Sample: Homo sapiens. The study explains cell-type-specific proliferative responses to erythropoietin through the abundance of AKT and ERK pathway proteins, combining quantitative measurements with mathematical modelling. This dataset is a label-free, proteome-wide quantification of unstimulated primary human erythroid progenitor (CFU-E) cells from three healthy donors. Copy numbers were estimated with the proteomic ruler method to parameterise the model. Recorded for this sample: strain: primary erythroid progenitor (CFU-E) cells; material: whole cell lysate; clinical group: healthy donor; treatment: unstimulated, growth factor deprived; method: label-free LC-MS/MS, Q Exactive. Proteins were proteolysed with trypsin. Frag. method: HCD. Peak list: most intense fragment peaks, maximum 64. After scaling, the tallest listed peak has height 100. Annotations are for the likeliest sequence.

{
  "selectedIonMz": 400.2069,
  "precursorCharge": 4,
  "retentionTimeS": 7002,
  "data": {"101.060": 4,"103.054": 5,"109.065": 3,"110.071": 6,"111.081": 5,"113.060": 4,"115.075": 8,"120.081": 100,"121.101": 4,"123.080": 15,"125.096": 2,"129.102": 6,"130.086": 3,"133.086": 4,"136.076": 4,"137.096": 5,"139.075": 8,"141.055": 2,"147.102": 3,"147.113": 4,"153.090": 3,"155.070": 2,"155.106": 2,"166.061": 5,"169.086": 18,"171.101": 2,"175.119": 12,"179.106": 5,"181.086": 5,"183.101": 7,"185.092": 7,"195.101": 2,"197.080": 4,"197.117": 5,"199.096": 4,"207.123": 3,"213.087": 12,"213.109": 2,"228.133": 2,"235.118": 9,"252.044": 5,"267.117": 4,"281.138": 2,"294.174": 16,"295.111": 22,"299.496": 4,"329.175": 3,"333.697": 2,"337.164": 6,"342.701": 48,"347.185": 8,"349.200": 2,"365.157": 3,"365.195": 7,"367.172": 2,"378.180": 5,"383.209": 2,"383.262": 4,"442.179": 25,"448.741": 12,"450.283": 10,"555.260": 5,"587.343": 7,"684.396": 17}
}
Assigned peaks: y1 +R at 175.119, y3 +FK at 450.283, y4 +H at 587.343, y4(2+) at 294.174, y5 +P at 684.396, y5(2+) at 342.701, y7(2+) +PD at 448.741, y7(3+) at 299.496, b2 +M(+15.99)F at 295.111, b3 +F at 442.179, b4 +L at 555.260, b3-CH4SO at 378.180, a2 at 267.117, int(PD-CO) at 185.092, int(PH-CO) at 207.123, int(PD) at 213.087, int(PH) at 235.118, imm(H) at 110.071, imm(F) at 120.081
Proposed peptide: M(+15.99)FFLFPDPHFKR
Estimated confidence: confident, 99%
Alternatives: nothing close
Elemental formula: C79H108N18O16S
Precursor error: +4.6 ppm
Intensity explained: 61%
Backbone bonds with an ion: 8 of 11
Protein: tRNA (guanine-N(7)-)-methyltransferase (METTL1, Q9UBP6)
Position in protein: 157-168
Protein's organism: Homo sapiens
Precursor neutral mass: 1596.798 Da